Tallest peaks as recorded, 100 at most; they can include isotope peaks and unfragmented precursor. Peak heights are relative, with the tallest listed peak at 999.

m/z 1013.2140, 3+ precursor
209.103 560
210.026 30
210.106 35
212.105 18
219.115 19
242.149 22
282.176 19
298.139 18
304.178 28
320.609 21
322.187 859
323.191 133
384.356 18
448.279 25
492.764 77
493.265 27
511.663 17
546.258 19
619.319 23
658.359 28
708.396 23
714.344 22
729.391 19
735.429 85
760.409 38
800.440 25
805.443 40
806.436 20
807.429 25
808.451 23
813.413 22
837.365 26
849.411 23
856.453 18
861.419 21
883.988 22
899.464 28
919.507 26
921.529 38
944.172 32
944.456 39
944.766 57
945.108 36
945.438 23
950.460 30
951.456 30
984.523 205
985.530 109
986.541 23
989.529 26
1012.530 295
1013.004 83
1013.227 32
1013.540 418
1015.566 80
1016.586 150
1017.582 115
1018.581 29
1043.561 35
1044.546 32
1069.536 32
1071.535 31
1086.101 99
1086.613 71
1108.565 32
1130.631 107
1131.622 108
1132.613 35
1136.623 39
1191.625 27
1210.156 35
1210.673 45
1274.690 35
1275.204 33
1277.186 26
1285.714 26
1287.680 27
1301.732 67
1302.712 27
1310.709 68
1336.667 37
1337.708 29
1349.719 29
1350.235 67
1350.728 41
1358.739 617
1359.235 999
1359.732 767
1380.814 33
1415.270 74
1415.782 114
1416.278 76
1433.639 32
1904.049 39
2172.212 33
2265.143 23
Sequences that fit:
1) HAIAPKGQTGFIEVHLHALGC(cam)AASVALRL | about even, 60%
2) another sequence or form | about even, 40%
Neutral mass: 3036.620 Da
Matched peaks: 1130.63 y11, 1274.69 y24^2+, 1358.74 y26^2+ +AP, 1415.27 y27^2+ +I, 209.10 b2 +HA, 322.19 b3 +I, 1349.72 y26-H2O^2+, 1350.24 y26-NH3^2+, 304.18 b3-H2O, 1013.23 precursor^3+, 242.15 int. ALG, 210.11 b2 isotope, 323.19 b3 isotope, 1350.73 y26-NH3^2+ isotope, 1359.24 y26^2+ isotope, 1359.73 y26^2+ 2nd isotope, 1415.78 y27^2+ isotope, 1416.28 y27^2+ 2nd isotope

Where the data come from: The sample comes from Homo sapiens. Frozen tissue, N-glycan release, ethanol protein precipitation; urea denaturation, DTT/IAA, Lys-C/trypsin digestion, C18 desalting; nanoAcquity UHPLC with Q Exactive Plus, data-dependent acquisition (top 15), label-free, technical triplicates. Fragmentation: HCD.